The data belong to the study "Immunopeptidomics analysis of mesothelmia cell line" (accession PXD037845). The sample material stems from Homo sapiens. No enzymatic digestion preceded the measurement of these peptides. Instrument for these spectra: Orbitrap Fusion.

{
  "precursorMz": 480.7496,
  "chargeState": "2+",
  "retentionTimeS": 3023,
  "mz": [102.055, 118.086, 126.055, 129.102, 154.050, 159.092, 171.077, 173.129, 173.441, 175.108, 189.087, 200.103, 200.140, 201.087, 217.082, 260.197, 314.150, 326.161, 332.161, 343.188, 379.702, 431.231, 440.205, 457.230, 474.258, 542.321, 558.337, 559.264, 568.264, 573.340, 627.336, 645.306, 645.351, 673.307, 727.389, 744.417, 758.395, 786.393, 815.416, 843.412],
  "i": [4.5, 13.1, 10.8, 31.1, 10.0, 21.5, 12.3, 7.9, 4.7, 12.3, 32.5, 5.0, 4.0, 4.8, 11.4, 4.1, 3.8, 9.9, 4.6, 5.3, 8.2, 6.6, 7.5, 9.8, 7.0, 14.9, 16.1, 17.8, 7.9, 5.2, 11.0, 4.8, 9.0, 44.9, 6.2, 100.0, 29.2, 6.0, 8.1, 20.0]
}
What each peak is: y1 118.086, y2 175.108, y5 558.337, y6 744.417, b2 217.082, b4 559.264, b5 673.307, b6 786.393, b7 843.412, y6-NH3 727.389, a2 189.087, a6 758.395, a7 815.416, internal WR 343.188, internal WRN 457.230, Imm-E 102.055, Imm-W 159.092
First choice: SEWRNLGV
Match probability: 99%
Mods: none
Precursor error: +2.3 ppm
Bond coverage: 6 of 7
Protein: Cyclin-dependent kinases regulatory subunit 1 (CKS1B, P61024)
Organism: Homo sapiens
Neutral mass: 959.485 Da